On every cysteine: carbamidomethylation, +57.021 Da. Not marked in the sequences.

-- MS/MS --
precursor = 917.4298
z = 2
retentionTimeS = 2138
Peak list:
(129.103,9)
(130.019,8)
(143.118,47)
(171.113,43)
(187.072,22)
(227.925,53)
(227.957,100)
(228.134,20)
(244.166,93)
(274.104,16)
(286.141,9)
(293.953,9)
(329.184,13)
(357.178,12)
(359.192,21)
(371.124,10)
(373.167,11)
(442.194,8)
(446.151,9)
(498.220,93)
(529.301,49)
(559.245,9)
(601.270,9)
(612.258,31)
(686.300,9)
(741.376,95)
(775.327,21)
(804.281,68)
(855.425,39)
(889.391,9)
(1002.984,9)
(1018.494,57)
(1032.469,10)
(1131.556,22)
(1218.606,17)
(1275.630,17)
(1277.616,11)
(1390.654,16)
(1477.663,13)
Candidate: AVGESDGSIYNPDGIDPK - 99%
Modified residues: none; Chemical formula: C78H120N20O31; Calculated mass: 1832.8428 Da; Precursor error: +1.2 ppm; Backbone bonds with an ion: 13 of 17; Termini: one end was not made by the enzyme; Stretches of unproven order: A1-V2, P12-D13, G14-I15, P17-K18
Marked peaks:
y2 +PK: 244.17
y3 +D: 359.19
y5 +GI: 529.30
y7 +PD: 741.38
y8 +N: 855.43
y9 +Y: 1018.49
y10 +I: 1131.56
y11 +S: 1218.61
y12 +G: 1275.63
y13 +D: 1390.65
y14 +S: 1477.66
b2 +AV: 171.11
b3 +G: 228.13
b4 +E: 357.18
b6 +SD: 559.25
y1-H2O: 129.10
a2: 143.12
a4: 329.18
int. GE: 187.07
int. GES: 274.10
int. VGE: 286.14
int. PDGID: 498.22

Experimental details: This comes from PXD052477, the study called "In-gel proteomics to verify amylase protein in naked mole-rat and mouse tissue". Species in the dataset: Mus musculus and Heterocephalus glaber. The protease used was trypsin. MS instrument: Orbitrap Exploris 480 | fragmentation: HCD.